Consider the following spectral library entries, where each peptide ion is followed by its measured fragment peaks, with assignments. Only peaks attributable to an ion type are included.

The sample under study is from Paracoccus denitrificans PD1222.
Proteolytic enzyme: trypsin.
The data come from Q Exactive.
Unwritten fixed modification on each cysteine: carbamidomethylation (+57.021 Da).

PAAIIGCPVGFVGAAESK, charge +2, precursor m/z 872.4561
129.103 : 84 (y1-H2O)
141.102 : 102 (a2)
143.118 : 377 (int IG-CO)
147.113 : 109 (y1)
169.097 : 313 (b2)
171.113 : 197 (int IG)
234.146 : 101 (y2)
240.134 : 999 (b3)
325.224 : 494 (a4)
345.176 : 46 (y3-H2O)
353.219 : 704 (b4)
434.224 : 55 (y4)
438.307 : 61 (a5)
466.302 : 135 (b5)
505.262 : 51 (y5)
562.284 : 240 (y6)
661.350 : 135 (y7)
683.357 : 52 (b7)
865.442 : 171 (y9)
1061.562 : 474 (y11)
1221.595 : 97 (y12)
1278.617 : 460 (y13)
1391.699 : 244 (y14)
ID confidence: 99%

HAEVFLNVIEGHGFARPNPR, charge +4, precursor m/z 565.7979
175.119 : 291 (y1)
209.104 : 255 (b2)
228.134 : 183 (int LN)
320.134 : 95 (b3-H2O)
338.142 : 69 (b3)
437.212 : 389 (b4)
457.754 : 74 (y8 2+)
554.793 : 463 (y10 2+)
556.292 : 97 (a5)
584.284 : 721 (b5)
619.315 : 999 (y11 2+)
675.853 : 597 (y12 2+)
697.365 : 302 (b6)
725.387 : 95 (y13 2+)
782.414 : 190 (y14 2+)
811.409 : 483 (b7)
910.477 : 172 (b8)
ID confidence: 99%

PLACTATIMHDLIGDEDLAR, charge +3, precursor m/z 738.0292
175.119 : 101 (y1)
183.150 : 999 (a2)
211.145 : 509 (b2)
253.093 : 78 (int HD)
282.182 : 200 (b3)
333.122 : 46 (int ACT)
359.241 : 208 (y3)
384.134 : 48 (int MHD)
442.213 : 56 (b4)
474.268 : 62 (y4)
603.309 : 198 (y5)
606.282 : 284 (b11 2+)
627.309 : 102 (y11 2+)
697.335 : 69 (b7-H2O)
718.339 : 85 (y6)
775.358 : 525 (y7)
799.897 : 49 (y14 2+)
810.419 : 45 (b8-H2O)
835.414 : 49 (y15 2+)
885.938 : 75 (y16 2+)
888.444 : 310 (y8)
965.952 : 104 (y17 2+)
1058.019 : 79 (y19 2+)
1116.554 : 311 (y10)
1253.613 : 244 (y11)
1384.657 : 197 (y12)
1497.738 : 57 (y13)
ID confidence: 99%